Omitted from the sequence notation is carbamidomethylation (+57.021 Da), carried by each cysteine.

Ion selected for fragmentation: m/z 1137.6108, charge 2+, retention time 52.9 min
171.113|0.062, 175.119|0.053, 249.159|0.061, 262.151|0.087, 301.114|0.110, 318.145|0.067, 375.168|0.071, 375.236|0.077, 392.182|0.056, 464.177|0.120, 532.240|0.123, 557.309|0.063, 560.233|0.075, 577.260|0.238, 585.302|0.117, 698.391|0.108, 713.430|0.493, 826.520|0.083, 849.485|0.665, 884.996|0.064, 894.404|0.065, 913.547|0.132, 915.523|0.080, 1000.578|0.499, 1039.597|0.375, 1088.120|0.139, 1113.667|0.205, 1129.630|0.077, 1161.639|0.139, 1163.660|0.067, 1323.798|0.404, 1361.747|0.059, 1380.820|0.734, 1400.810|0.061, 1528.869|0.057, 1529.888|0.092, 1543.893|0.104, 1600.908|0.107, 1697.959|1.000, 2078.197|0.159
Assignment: LYDNAPGYGPIISSLPQLLSR
Estimated confidence: 0.99
Also possible: -
Precursor error: +0.6 ppm
Explained intensity: 77%
Bonds covered: 15 of 20
Protein match: Cleavage and polyadenylation specificity factor subunit 5 (NUDT21, O43809)
Organism: Homo sapiens
Observed mass: 2273.207 Da
Residues whose order the peaks leave open: L1-D3, P10-I11, P16-L18
Annotated peaks: 175.119 y1 +R, 262.151 y2 +S, 375.236 y3 +L, 713.430 y6 +PQL, 826.520 y7 +L, 913.547 y8 +S, 1000.578 y9 +S, 1113.667 y10 +I, 1323.798 y12 +PI, 1380.820 y13 +G, 1543.893 y14 +Y, 1600.908 y15 +G, 1697.959 y16 +P, 849.485 y16^2+, 884.996 y17^2+ +A, 392.182 b3 +LYD, 577.260 b5 +NA, 894.404 b8 +PGY, 560.233 b5-NH3, 249.159 a2, 301.114 internal DNA, 318.145 internal PGY, 375.168 internal PGYG, 464.177 internal YDNA, 585.302 internal PGYGPI

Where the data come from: The origin of the sample is Homo sapiens. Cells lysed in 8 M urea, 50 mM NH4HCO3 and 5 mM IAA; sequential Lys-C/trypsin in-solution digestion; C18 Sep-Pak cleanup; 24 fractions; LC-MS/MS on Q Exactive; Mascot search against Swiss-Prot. Sample conditions: run type: fraction series; strain: Hep3B; material: cells; health: hepatocellular carcinoma; method: Q Exactive, data-dependent LC-MS/MS; fraction: fraction 19. Fragmentation type: HCD.